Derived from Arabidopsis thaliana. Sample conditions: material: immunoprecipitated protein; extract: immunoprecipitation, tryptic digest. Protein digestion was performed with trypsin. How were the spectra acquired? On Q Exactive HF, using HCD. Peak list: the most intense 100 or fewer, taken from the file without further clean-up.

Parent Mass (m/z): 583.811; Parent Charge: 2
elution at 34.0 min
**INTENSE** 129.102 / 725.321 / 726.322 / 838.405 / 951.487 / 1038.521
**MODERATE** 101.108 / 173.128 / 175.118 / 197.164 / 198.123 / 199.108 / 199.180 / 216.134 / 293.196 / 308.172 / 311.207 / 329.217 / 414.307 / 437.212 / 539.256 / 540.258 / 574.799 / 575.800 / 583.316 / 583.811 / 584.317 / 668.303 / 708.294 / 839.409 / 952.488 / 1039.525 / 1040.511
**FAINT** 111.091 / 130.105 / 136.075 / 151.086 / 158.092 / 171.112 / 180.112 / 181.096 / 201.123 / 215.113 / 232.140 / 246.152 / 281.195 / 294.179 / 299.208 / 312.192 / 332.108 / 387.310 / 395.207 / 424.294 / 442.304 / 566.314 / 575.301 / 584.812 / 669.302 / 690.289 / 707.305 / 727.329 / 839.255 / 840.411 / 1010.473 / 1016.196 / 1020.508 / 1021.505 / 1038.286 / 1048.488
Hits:
#1 KSLIGEGSYGR [0.99]
Molecular formula: C50H83N15O17 | Monoisotopic mass: 1165.6091 Da | Intensity explained: 76% | Bonds covered: 9 of 10 | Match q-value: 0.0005 | Observed mass: 1165.607 Da | Termini: one end was not made by the enzyme | Order not shown by the fragments: G7-S8
Fragment ions:
101.11: a1
136.08: Imm-Y
158.09: y1-NH3
171.11: internal IG
173.13: internal SL-CO
175.12: y1
198.12: b2-H2O
199.11: b2-NH3
201.12: internal SL
215.11: y2-NH3
216.13: b2
232.14: y2
311.21: b3-H2O
312.19: b3-NH3
329.22: b3
395.21: y3
414.31: a4
424.29: b4-H2O
442.30: b4
539.26: y5
540.26: y5 isotope
574.80: precursor-H2O^2
575.30: precursor-H2O^2 isotope
575.80: precursor-H2O^2 2nd isotope
583.81: precursor^2
584.32: precursor^2 isotope
668.30: y6
669.30: y6 isotope
707.31: y7-H2O
708.29: y7-NH3
725.32: y7
726.32: y7 isotope
727.33: y7 2nd isotope
838.41: y8
839.41: y8 isotope
840.41: y8 2nd isotope
951.49: y9
952.49: y9 isotope
1020.51: y10-H2O
1021.51: y10-H2O isotope
1038.52: y10
1039.53: y10 isotope